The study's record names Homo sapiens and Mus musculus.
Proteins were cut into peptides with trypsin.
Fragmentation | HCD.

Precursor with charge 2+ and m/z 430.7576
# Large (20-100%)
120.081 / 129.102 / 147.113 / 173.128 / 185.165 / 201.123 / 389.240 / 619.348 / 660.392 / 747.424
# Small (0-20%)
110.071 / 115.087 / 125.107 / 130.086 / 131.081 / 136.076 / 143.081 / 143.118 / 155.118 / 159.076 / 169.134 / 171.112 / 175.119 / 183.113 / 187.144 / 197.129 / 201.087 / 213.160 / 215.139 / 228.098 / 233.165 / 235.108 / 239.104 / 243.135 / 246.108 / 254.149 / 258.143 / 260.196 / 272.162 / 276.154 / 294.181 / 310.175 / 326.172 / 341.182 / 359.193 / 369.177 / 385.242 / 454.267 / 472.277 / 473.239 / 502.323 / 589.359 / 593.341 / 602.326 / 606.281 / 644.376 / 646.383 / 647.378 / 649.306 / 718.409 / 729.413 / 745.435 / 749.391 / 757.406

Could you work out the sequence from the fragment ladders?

Precursor m/z 430.7576, charge 2+, neutral mass 859.501 Da.

Series: y; read from: C-terminus; start: water plus a proton (19.018):
y1 147.113: +128.095 = K
y2 276.154: +129.041 = E
y3 389.240: +113.086 = L/I
y4 502.323: +113.083 = L/I
y5 589.359: +87.036 = S
y6 660.392: +71.033 = A
y7 747.424: +87.032 = S
From the final y ion to the whole peptide (MH+): 113.08 = L/I

Series: b; read from: N-terminus; start: a proton (1.007):
b2 201.123: +200.116 = a gap (could be L/I + S, or T + V, in either order)
b3 272.162: +71.039 = A
b4 359.193: +87.031 = S
b5 472.277: +113.084 = L/I
Last b ion to MH+ minus water: 370.22 = a gap of unknown composition

The peptide in the match is LSASILEK, at 859.501 Da by calculation. The steps do not tell L from I, so the letters chosen there are not shown by the ladders.

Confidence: 0.99
Fragment assignments: y(1)-H2O at 129.102 | y(1)-NH3 at 130.086 | internal-SA-CO at 131.081 | y(1) at 147.113 | internal-SA at 159.076 | a(2) at 173.128 | b(2)-H2O at 183.113 | b(2) at 201.123 | internal-LE-CO at 215.139 | internal-SAS-H2O at 228.098 | internal-LE at 243.135 | internal-SAS at 246.108 | b(3)-H2O at 254.149 | y(2)-H2O at 258.143 | b(3) at 272.162 | y(2) at 276.154 | b(4)-H2O at 341.182 | b(4) at 359.193 | internal-ASIL at 385.242 | y(3) at 389.240 | b(5)-H2O at 454.267 | b(5) at 472.277 | y(4) at 502.323 | y(5) at 589.359 | y(6) at 660.392 | y(7)-H2O at 729.413 | y(7) at 747.424